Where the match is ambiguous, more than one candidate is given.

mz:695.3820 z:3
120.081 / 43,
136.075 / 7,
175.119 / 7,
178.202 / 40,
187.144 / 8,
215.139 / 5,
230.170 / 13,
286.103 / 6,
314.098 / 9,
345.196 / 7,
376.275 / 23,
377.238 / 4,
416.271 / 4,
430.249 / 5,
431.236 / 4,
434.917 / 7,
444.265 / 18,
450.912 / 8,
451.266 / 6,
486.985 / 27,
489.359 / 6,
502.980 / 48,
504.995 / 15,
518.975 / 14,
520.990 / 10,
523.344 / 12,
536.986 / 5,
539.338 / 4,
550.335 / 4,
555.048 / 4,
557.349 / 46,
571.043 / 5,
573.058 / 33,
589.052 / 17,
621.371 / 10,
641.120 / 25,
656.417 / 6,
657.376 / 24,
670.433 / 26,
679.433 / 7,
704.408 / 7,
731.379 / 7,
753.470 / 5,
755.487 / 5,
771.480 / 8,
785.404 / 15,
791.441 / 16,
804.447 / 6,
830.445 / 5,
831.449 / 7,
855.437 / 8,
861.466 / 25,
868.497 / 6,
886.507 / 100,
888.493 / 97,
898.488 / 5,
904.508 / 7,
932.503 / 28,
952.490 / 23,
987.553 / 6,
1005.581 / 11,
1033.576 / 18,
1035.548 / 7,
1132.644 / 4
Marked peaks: 175.119: y1 | 451.266: y3 | 550.335: y4 | 621.371: y5 | 855.437: y7 | 952.490: y8 | 345.196: b1 | 444.265: b2 | 557.349: b3 | 670.433: b4 | 771.480: b5 | 886.507: b6 | 1033.576: b7 | 1132.644: b8 | 704.408: y6-CH4SO | 791.441: y7-CH4SO | 888.493: y8-CH4SO | 861.466: y15-H2O 2+ | 539.338: b3-H2O | 753.470: b5-H2O | 868.497: b6-H2O | 416.271: a2 | 1005.581: a7 | 120.081: F immonium | 136.075: Y immonium | 230.170: tag ion
Proposed peptide: [TMT6plex]-DVLLTDFVPSM[Oxidation]AVYIR
Probability correct: 99%
Other contenders: none in contention
Elemental formula: C93[13C]4H155N20[15N]O27S
Theoretical neutral mass: 2083.1227 Da
Precursor mass error: +0.7 ppm
Intensity explained: 52%
Bond coverage: 13 of 15
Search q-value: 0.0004
Protein's organism: Mus musculus
Measured neutral mass: 2083.124 Da
Residues whose order the peaks leave open: S10-M11, Y14-I15

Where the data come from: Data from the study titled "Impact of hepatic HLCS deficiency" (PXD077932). The origin of the sample is Mus musculus. Recorded for this sample: run type: fraction series; material: liver; genotype: Hlcs floxed; time: 24 h fasted; tmt mix: eGFP-injected control and iCre-injected Hlcs liver knockout; fraction: 7. The protease here was trypsin. Instrument: Orbitrap Fusion Lumos, HCD.